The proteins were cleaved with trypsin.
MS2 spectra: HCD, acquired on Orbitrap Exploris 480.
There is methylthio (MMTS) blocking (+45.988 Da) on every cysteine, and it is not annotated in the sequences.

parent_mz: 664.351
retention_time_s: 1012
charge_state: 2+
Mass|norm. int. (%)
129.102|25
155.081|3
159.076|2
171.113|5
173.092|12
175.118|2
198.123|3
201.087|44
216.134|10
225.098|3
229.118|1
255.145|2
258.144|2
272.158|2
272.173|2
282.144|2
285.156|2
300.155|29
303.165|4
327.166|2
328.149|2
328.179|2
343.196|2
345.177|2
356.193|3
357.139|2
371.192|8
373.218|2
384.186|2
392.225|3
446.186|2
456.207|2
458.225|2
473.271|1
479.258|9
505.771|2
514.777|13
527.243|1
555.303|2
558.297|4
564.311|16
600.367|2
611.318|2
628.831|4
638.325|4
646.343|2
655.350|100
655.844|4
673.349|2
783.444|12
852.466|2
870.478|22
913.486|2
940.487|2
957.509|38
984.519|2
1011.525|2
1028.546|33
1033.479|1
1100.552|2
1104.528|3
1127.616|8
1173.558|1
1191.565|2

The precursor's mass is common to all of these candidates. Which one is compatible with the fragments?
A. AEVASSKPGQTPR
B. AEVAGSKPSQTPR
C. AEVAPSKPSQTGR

Best fit: A
Ion types: b and y; matched: 21 for A, 13 for B and 11 for C.

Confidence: firm
Annotated peaks: 155.081 -> PG internal, 159.076 -> AS internal, 171.113 -> VA internal, 173.092 -> a2, 175.118 -> y1, 198.123 -> SK-H2O internal, 201.087 -> b2, 216.134 -> SK internal, 229.118 -> EV internal, 255.145 -> y2-NH3, 258.144 -> VAS internal, 272.158 -> a3, 272.173 -> y2, 282.144 -> b3-H2O, 285.156 -> SSK-H2O internal, 300.155 -> b3, 303.165 -> SSK internal, 327.166 -> QTP internal, 328.179 -> y6^2, 343.196 -> a4, 345.177 -> VASS internal, 356.193 -> y3-NH3, 371.192 -> b4, 373.218 -> y3, 384.186 -> PGQT internal, 392.225 -> y7^2, 458.225 -> b5, 479.258 -> y9^2, 505.771 -> y10-H2O^2, 514.777 -> y10^2, 527.243 -> b6-H2O, 555.303 -> y11-H2O^2, 558.297 -> y5, 564.311 -> y11^2, 628.831 -> y12^2, 638.325 -> y6-NH3, 655.350 -> y6, 673.349 -> b7, 783.444 -> y7, 852.466 -> y8-H2O, 870.478 -> y8, 940.487 -> y9-NH3, 957.509 -> y9, 1011.525 -> y10-NH3, 1028.546 -> y10, 1127.616 -> y11